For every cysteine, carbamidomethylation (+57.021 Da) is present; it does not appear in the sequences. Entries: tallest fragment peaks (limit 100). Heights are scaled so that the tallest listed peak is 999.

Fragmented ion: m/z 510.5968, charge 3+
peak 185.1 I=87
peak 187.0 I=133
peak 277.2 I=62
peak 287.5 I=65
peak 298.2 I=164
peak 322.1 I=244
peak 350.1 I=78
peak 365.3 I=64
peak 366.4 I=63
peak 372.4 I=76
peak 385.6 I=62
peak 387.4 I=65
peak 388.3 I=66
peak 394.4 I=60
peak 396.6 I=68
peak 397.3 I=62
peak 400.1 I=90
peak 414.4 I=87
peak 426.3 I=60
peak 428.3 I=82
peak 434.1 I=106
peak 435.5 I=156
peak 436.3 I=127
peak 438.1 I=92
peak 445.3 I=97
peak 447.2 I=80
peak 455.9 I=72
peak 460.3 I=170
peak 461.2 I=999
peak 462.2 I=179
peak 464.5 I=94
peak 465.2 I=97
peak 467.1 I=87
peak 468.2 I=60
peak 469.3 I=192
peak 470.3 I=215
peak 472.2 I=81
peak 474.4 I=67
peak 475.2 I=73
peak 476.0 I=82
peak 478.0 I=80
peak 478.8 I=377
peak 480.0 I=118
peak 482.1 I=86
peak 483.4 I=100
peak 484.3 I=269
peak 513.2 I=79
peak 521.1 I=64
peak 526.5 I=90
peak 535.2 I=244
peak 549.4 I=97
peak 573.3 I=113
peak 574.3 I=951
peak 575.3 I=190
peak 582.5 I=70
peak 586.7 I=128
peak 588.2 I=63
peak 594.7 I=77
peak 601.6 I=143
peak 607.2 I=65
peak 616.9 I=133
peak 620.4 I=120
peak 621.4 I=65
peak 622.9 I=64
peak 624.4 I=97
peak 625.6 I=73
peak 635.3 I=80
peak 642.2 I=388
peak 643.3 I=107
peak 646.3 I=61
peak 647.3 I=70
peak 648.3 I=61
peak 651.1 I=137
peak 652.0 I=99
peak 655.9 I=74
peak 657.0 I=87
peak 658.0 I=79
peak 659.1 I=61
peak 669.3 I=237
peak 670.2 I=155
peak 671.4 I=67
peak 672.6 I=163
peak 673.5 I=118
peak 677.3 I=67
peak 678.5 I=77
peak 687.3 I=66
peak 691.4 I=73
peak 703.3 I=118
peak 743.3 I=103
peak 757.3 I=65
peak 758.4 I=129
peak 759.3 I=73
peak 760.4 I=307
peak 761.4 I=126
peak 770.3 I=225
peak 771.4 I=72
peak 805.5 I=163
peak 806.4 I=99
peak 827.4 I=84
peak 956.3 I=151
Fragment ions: y1 185.1, y2 298.2, y3 461.2, y4 574.3, y5 703.3, y6 760.4, b4 513.2, b5 642.2, b6 770.3, b7 827.4, b7^2+ 414.4, b8^2+ 478.8, b9^2+ 535.2, b10^2+ 616.9, y3 isotope 462.2, y4 isotope 575.3, b5 isotope 643.3, y6 isotope 761.4, b6 isotope 771.4
Possible identities:
#1 K(+8.01)NDFEQGELYLR(+10.01) (prob. 0.99)
Modifications: a heavy SILAC label on K1 and a heavy SILAC label on R12 | Monoisotopic mass: 1528.7641 Da | Precursor error: +2.9 ppm | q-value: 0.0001 | From protein: Serine beta-lactamase-like protein LACTB, mitochondrial (LACTB, P83111) | Protein positions: 284-295 | Protein's organism: Homo sapiens | Measured neutral mass: 1528.769 Da | Order not shown by the fragments: K1-F4

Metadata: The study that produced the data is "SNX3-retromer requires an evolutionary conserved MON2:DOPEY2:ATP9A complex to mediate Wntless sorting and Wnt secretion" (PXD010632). The sample was sourced from Homo sapiens. The sample was digested using trypsin. The instrument was LTQ Orbitrap Velos, and the fragmentation method was CID. Expect fragment mass errors of up to 0.5 m/z.